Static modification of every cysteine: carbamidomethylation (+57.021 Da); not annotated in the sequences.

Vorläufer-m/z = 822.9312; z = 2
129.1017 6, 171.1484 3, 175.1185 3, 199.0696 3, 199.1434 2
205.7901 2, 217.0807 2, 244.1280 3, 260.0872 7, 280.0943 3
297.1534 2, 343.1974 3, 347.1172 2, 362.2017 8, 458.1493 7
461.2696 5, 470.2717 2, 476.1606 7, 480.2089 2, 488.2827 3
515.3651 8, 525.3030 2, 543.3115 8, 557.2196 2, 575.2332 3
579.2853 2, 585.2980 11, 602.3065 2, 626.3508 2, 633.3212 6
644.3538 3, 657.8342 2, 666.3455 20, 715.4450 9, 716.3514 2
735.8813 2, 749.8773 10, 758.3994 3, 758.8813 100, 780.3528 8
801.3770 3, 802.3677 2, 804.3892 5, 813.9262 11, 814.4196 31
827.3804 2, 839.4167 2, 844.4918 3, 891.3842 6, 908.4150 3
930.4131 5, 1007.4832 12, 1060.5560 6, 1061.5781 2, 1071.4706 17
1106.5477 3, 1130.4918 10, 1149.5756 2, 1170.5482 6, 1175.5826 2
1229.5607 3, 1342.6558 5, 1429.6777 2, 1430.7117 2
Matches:
1. VVDRDSEEAEVIRK [99%]
Molecular formula: C68H117N21O26 | Precursor error: -0.0 ppm | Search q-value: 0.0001 | Protein: Poly [ADP-ribose] polymerase 1 (Parp1, P11103) | Location: 802-815 | Organism: Mus musculus | Neutral mass: 1643.848 Da | Residues the ladder does not order: S6-E7, A9-E10
Peak identities:
129.1017 6 <y1-H2O>, 171.1484 3 <a2>, 175.1185 3 <n/a>, 199.0696 3 <n/a>, 199.1434 2 <b2>
205.7901 2 <n/a>, 217.0807 2 <n/a>, 244.1280 3 <n/a>, 260.0872 7 <n/a>, 280.0943 3 <n/a>
297.1534 2 <n/a>, 343.1974 3 <n/a>, 347.1172 2 <n/a>, 362.2017 8 <n/a>, 458.1493 7 <n/a>
461.2696 5 <n/a>, 470.2717 2 <b4>, 476.1606 7 <n/a>, 480.2089 2 <n/a>, 488.2827 3 <n/a>
515.3651 8 <y4>, 525.3030 2 <n/a>, 543.3115 8 <n/a>, 557.2196 2 <n/a>, 575.2332 3 <n/a>
579.2853 2 <n/a>, 585.2980 11 <b5>, 602.3065 2 <n/a>, 626.3508 2 <n/a>, 633.3212 6 <n/a>
644.3538 3 <n/a>, 657.8342 2 <y11-NH3²⁺>, 666.3455 20 <y11²⁺>, 715.4450 9 <y6>, 716.3514 2 <n/a>
735.8813 2 <n/a>, 749.8773 10 <b13²⁺>, 758.3994 3 <n/a>, 758.8813 100 <n/a>, 780.3528 8 <n/a>
801.3770 3 <b7>, 802.3677 2 <n/a>, 804.3892 5 <n/a>, 813.9262 11 <parent-H2O²⁺>, 814.4196 31 <parent-NH3²⁺>
827.3804 2 <n/a>, 839.4167 2 <n/a>, 844.4918 3 <y7>, 891.3842 6 <n/a>, 908.4150 3 <n/a>
930.4131 5 <b8>, 1007.4832 12 <n/a>, 1060.5560 6 <y9>, 1061.5781 2 <n/a>, 1071.4706 17 <n/a>
1106.5477 3 <n/a>, 1130.4918 10 <b10>, 1149.5756 2 <n/a>, 1170.5482 6 <n/a>, 1175.5826 2 <y10>
1229.5607 3 <b11>, 1342.6558 5 <b12>, 1429.6777 2 <y12-NH3>, 1430.7117 2 <n/a>
Probably co-isolated: SGDSEVYQM(ox)GDVSQK (2+, m/z 823.35): 260.0872: b3, 347.1172: b4, 362.2017: y3, 461.2696: y4, 476.1606: b5, 575.2332: b6, 633.3212: y6, 780.3528: y7, 908.4150: y8, 1071.4706: y9, 1170.5482: y10

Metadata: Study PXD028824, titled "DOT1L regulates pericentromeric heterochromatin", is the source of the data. The sample analysed here came from Mus musculus. The study asks how the histone methyltransferase DOT1L promotes transcription of pericentromeric major satellite repeats in mouse embryonic stem cells and embryos. A co-immunoprecipitation of HA-tagged DOT1L from embryonic stem cells was analysed by mass spectrometry to identify interacting proteins such as the chromatin remodeler SMARCA5. Sample details: material: embryonic stem cells. The protein sample was treated with trypsin for digestion. Instrument | Q Exactive Plus.